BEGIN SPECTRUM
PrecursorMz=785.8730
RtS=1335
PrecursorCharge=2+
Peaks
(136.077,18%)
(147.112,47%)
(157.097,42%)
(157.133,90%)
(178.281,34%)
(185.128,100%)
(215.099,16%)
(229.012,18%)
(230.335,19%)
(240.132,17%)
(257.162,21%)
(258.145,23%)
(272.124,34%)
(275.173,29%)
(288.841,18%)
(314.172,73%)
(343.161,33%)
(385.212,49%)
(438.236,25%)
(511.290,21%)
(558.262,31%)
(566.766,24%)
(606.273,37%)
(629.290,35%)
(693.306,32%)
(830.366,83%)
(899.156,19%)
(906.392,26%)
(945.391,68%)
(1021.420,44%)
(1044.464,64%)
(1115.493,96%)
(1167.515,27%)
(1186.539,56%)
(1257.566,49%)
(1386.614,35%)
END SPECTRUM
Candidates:
* ALEAAAVDHSSDEQK (high, 99%)
Mods: none; Calculated mass: 1569.7271 Da; Intensity explained: 78%; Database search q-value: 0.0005; Precursor neutral mass: 1569.731 Da; Order not shown by the fragments: A1-L2, S11-D12
Peak assignments:
147.112 y(1)
275.173 y(2)
606.273 y(5)
693.306 y(6)
830.366 y(7)
945.391 y(8)
1044.464 y(9)
1115.493 y(10)
558.262 y(10)++
1186.539 y(11)
1257.566 y(12)
629.290 y(12)++
1386.614 y(13)
185.128 b(2)
314.172 b(3)
385.212 b(4)
1167.515 b(12)
257.162 y(2)-H2O
258.145 y(2)-NH3
438.236 b(5)-H2O
157.133 a(2)
272.124 internal EAA
343.161 internal EAAA

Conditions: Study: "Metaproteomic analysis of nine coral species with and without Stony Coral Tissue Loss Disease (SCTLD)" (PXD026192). The sample: organism: Pseudodiploria clivosa; material: coral nubbin (tissue with skeleton). The protease used was trypsin. Acquired on Orbitrap Fusion Lumos.